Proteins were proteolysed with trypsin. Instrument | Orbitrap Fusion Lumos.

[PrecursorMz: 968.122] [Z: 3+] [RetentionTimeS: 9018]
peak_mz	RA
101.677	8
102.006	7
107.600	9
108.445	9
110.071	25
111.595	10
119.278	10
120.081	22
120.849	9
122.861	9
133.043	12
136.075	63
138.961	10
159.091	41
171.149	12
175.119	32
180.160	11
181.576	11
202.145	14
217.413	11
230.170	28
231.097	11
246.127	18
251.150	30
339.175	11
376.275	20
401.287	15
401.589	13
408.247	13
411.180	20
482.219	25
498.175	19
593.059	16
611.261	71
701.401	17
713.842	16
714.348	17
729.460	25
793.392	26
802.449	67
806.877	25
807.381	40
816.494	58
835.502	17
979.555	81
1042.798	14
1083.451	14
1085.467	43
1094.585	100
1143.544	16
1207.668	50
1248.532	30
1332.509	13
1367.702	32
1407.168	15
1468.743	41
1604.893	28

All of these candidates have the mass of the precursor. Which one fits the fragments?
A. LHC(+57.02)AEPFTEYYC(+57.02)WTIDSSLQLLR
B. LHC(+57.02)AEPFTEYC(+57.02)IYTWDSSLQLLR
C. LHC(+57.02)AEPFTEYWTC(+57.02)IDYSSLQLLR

C. Matched b and y ion counts: 10 for A, 10 for B and 15 for C.

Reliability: 99%
Annotated peaks:
110.071: immonium H
120.081: immonium F
133.043: immonium C(cam)
136.075: immonium Y
159.091: immonium W
175.119: y1
231.097: TE internal
251.150: b2
401.287: y3
411.180: b3
482.219: b4
498.175: HC(+57.02)AE internal
611.261: b5
729.460: y6
816.494: y7
979.555: y8
1085.467: b9
1094.585: y9
1207.668: y10
1248.532: b10
1367.702: y11
1468.743: y12